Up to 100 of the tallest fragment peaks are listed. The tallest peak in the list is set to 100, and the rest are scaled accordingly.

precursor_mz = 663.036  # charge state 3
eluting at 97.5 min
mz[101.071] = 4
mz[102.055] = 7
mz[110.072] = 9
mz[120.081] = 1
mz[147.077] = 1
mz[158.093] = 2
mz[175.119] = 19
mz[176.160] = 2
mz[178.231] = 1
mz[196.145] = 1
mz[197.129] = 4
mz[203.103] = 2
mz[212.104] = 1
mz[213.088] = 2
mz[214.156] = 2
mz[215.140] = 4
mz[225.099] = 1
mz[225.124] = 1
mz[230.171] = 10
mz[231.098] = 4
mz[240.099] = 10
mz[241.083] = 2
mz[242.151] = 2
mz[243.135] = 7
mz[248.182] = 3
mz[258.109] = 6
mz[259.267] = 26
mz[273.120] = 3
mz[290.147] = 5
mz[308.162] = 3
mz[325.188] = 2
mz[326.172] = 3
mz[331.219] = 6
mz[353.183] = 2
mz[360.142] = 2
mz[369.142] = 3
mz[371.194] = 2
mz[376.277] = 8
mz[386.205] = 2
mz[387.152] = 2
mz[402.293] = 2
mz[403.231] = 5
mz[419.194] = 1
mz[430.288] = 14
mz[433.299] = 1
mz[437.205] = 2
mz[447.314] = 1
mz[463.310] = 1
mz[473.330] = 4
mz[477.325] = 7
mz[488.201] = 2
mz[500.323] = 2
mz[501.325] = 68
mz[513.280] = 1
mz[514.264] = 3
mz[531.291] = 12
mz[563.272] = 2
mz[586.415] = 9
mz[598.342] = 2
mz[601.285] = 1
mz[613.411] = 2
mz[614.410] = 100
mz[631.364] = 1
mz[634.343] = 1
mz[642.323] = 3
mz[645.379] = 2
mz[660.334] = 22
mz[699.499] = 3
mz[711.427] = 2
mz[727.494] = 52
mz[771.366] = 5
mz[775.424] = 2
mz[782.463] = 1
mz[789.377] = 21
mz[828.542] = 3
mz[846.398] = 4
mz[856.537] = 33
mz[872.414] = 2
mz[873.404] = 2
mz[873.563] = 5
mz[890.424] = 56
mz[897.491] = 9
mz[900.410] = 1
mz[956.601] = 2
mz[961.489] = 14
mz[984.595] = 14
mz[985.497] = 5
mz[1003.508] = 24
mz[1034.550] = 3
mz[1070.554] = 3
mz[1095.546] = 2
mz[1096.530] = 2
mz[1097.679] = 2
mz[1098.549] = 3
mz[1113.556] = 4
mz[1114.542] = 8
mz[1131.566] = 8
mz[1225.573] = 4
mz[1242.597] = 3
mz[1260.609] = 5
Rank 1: (tmt)-TVAILEQLTEEQLDR
ID confidence: 99%
Modifications: a TMT 6/10/11-plex tag on the N-terminus | Molecular formula: C83[13C]4H148N21[15N]O30 | Cleavages seen: 14 of 14 | Measured neutral mass: 1986.086 Da | Residues the ladder does not order: none
Fragment annotation: 614.410 [b4]; 501.325 [b3]; 890.424 [y7]; 727.494 [b5]; 856.537 [b6]; 1003.508 [y8]; 660.334 [y5]; 789.377 [y6]; 175.119 [y1]; 430.288 [b2]; 984.595 [b7]; 531.291 [y4]; 230.171 [cleaved tag]; 240.099 [int. EQ-18]; 586.415 [a4]; 1131.566 [y9]; 1114.542 [y9-17]; 243.135 [int. LE]; 102.055 [immonium E]; 258.109 [int. EQ]; 331.219 [b1]; 290.147 [y2]; 771.366 [y6-18]; 1260.609 [y10]; 403.231 [y3]; 985.497 [y8-18]; 473.330 [a3]; 101.071 [immonium Q]; 1113.556 [y9-18]; 215.140 [int. LT]; 231.098 [int. TE]; 197.129 [int. LT-18]; 1242.597 [y10-18]; 828.542 [a6]; 642.323 [y5-18]; 514.264 [y4-17]; 699.499 [a5]; 369.142 [int. EEQ-18]; 273.120 [y2-17]; 402.293 [a2]; 203.103 [int. TE-28]; 214.156 [int. QL-28]; 371.194 [int. LEQ]; 956.601 [a7]; 386.205 [y3-17]; 872.414 [y7-18]; 873.404 [y7-17]; 158.093 [y1-17]; 1097.679 [b8]; 353.183 [int. LEQ-18]; 360.142 [int. TEE]; 437.205 [y7-17^2]; 242.151 [int. QL]; 488.201 [int. TEEQ]; 213.088 [int. TE-18]; 387.152 [int. EEQ]; 225.124 [int. LE-18]; 513.280 [y4-18]

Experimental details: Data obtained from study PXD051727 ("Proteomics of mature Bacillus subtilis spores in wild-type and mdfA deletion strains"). The specimen is from Bacillus subtilis PY79. Conditions of this sample: strain: PY79; material: mature spores; extract: high pH reversed-phase peptide fraction; fraction: 3. Protease for the digest: trypsin. Spectrometer: Orbitrap Fusion.